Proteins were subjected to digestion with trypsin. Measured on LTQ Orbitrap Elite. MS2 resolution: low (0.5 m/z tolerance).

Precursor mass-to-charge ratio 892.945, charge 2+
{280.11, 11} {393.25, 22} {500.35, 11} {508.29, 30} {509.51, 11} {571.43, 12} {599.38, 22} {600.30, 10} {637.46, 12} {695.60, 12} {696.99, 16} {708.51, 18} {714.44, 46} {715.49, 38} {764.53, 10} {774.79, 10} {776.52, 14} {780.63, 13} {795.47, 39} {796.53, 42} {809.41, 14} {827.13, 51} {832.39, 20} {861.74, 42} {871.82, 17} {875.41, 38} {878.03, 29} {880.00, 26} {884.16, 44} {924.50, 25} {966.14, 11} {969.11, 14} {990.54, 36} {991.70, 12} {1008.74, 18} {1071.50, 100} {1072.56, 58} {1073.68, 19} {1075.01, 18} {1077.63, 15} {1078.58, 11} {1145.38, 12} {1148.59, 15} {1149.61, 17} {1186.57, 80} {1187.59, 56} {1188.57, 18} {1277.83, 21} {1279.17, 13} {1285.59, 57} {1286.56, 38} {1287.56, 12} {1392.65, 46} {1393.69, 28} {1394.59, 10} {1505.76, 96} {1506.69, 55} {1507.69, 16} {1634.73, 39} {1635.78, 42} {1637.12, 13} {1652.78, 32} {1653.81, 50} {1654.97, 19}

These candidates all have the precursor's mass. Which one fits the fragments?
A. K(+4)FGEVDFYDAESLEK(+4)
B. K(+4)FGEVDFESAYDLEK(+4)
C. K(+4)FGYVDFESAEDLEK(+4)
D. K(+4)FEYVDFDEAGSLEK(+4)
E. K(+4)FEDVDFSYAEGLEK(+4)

Option C, K(+4)FGYVDFESAEDLEK(+4). In terms of matched b and y ions, the counts are 10 for A, 10 for B, 24 for C, 9 for D and 8 for E.

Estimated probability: 0.99
Peaks accounted for: 393.25: y3+ | 508.29: y4+ | 637.46: y5+ | 708.51: y6+ | 795.47: y7+ | 924.50: y8+ | 1071.50: y9+ | 1186.57: y10+ | 1285.59: y11+ | 1505.76: y13+ | 1652.78: y14+ | 827.13: y14++ | 500.35: b4+ | 599.38: b5+ | 714.44: b6+ | 990.54: b8+ | 1077.63: b9+ | 1148.59: b10+ | 1392.65: b12+ | 696.99: b12++ | 1634.73: b14+ | 571.43: a5+ | 280.11: y2+ or b2+ | 884.16: prec-H2O++ | 600.30: b5+ isotope | 991.70: b8+ isotope | 1072.56: y9+ isotope | 1078.58: b9+ isotope | 1187.59: y10+ isotope | 1286.56: y11+ isotope | 1393.69: b12+ isotope | 1506.69: y13+ isotope | 1635.78: b14+ isotope